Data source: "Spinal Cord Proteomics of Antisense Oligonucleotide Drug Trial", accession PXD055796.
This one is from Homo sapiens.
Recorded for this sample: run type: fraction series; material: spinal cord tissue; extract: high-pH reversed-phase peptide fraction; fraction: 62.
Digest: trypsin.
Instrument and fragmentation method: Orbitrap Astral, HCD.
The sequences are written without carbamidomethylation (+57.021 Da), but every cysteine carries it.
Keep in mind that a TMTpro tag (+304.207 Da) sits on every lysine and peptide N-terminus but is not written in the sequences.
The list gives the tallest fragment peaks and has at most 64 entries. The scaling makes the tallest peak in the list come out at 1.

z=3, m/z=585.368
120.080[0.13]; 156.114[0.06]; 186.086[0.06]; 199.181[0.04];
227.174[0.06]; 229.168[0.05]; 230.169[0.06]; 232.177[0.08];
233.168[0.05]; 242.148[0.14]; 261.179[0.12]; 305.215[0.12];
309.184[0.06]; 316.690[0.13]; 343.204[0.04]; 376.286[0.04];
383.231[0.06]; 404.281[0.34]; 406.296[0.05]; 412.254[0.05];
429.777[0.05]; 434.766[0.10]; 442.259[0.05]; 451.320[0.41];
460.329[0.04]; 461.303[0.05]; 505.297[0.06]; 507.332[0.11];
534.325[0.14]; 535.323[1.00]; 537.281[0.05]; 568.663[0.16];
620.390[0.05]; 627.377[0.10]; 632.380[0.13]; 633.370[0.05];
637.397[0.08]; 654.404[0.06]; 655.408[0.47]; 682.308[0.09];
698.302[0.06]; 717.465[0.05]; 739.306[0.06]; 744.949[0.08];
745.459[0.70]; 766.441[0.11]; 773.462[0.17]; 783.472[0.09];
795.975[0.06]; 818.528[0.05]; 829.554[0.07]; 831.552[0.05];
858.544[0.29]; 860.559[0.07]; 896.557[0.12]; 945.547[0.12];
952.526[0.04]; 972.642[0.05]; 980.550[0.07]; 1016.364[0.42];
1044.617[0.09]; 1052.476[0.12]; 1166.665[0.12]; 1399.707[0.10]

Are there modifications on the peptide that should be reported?
No, there is none to report.

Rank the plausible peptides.
VMPLIIQGFK (near certain, 99%)

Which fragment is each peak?
120.080 immonium F, 186.086 internal-QG, 199.181 internal-LI-CO, 227.174 internal-LI, 242.148 internal-IQ, 305.215 intact tag, 376.286 a1, 404.281 b1, 412.254 internal-IIQG, 451.320 y1, 507.332 a2, 535.323 b2, 632.380 b3, 637.397 y3-H2O, 655.408 y3, 717.465 a4, 745.459 b4, 766.441 y4-NH3, 783.472 y4, 858.544 b5, 896.557 y5